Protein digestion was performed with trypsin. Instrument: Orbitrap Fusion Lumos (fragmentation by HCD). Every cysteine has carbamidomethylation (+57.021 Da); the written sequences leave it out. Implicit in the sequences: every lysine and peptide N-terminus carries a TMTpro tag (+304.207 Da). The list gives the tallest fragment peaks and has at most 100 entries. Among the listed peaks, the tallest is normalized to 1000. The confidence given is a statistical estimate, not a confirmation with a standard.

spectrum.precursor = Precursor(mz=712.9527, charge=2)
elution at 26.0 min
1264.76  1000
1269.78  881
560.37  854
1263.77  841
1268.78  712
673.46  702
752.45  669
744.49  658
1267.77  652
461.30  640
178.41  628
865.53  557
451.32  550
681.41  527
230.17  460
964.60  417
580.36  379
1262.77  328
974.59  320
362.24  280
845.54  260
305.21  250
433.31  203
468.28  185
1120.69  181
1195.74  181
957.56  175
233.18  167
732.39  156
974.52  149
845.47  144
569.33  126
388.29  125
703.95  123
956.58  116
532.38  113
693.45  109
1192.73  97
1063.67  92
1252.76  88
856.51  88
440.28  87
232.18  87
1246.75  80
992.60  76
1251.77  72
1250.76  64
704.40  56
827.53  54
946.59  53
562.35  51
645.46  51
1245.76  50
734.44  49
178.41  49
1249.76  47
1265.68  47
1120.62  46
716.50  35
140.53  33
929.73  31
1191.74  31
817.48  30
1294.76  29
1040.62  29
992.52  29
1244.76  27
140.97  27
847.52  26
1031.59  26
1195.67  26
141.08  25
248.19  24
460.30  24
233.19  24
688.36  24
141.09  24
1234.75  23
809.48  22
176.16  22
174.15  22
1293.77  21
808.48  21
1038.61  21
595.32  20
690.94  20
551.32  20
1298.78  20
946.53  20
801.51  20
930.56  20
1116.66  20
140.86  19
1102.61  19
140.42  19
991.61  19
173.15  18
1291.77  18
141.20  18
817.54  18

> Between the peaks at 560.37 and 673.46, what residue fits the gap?
The interval measures 113.09 and matches leucine or isoleucine (L/I), residue mass 113.08.

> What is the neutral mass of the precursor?
1423.891 Da [(m/z − 1.00728) × 2].

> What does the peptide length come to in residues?
Number of residues: 8.

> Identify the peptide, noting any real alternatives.
1. GVVLDSVK - probable

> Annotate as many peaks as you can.
tag ion at 305.21, b1 at 362.24, a2 at 433.31, y1 at 451.32, b2 at 461.30, a3 at 532.38, b3 at 560.37, a4 at 645.46, b4 at 673.46, prec-H2O^2 at 703.95, y4-H2O at 734.44, y4 at 752.45, y5-H2O at 847.52, y5 at 865.53, y6-H2O at 946.59, b7-H2O at 956.58, y6 at 964.60, b7 at 974.59, y7 at 1063.67

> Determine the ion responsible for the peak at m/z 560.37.
Peak m/z 560.37 -> b3: the first 3 residues (GVV), charge 1+.

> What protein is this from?
Rab15 effector protein (REP15, Q6BDI9), residues 177 to 184.